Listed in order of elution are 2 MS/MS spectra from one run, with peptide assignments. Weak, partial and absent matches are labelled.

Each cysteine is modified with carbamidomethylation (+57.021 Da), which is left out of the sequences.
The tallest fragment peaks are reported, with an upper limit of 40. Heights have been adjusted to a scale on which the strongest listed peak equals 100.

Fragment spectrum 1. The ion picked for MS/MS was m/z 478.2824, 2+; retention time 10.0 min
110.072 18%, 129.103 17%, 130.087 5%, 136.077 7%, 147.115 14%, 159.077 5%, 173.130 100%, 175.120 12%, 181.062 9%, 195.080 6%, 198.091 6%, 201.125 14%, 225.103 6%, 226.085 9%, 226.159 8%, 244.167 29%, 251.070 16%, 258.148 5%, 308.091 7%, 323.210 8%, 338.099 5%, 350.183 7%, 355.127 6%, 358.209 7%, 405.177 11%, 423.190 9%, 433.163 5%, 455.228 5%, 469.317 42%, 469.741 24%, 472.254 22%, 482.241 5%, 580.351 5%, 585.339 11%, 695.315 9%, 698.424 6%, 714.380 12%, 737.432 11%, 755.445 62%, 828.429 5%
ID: SLGTQPPKK - 0.75
Peak labels: y1 147.115; y4 469.317; y6 698.424; y7 755.445; b2 201.125; b3 258.148; y1-18 129.103; y1-17 130.087; y5-17 580.351; y7-18 737.432; a2 173.130; int. GT 159.077; int. PK 226.159; int. PPK 323.210
Another precursor seems to contribute: QNEINNPK (2+, m/z 478.74): y2 244.167; y3 358.209; y4 472.254; y5 585.339; y6 714.380; y7 828.429

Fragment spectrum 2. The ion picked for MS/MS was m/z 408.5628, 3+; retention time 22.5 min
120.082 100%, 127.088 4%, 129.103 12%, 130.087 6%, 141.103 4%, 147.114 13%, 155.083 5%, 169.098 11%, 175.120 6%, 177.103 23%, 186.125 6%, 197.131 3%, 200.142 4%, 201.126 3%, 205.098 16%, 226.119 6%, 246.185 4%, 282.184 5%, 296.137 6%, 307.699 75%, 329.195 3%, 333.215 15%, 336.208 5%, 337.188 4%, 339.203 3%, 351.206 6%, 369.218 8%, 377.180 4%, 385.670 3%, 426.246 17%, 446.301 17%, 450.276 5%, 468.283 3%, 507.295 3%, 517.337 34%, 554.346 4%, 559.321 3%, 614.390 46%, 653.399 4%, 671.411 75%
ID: NVDDILKPPGR - 0.60
Peak labels: y1 175.120; y3 329.195; y4 426.246; y5 554.346; a2 186.125

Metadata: The biological source of the sample is Homo sapiens. The study asks how VSTM2L regulates ferroptosis in prostate cancer cells through VDAC1. Flag-tagged VDAC1 or VSTM2L was immunoprecipitated from overexpressing LNCaP cells and co-precipitated proteins were identified by mass spectrometry. Anti-Flag immunoprecipitation with protein A/G agarose from LNCaP lysates, SDS-PAGE, Coomassie staining, excision of differential bands, in-gel digestion; LC-MS/MS on Q Exactive HF. Sample conditions: strain: LNCaP; material: cells; health: prostate cancer; genotype: overexpression of Flag-VDAC1; treatment: anti-Flag pull-down of VDAC1; extract: anti-Flag immunoprecipitate, gel bands. Digested with trypsin. Spectra were recorded on Q Exactive HF using HCD fragmentation.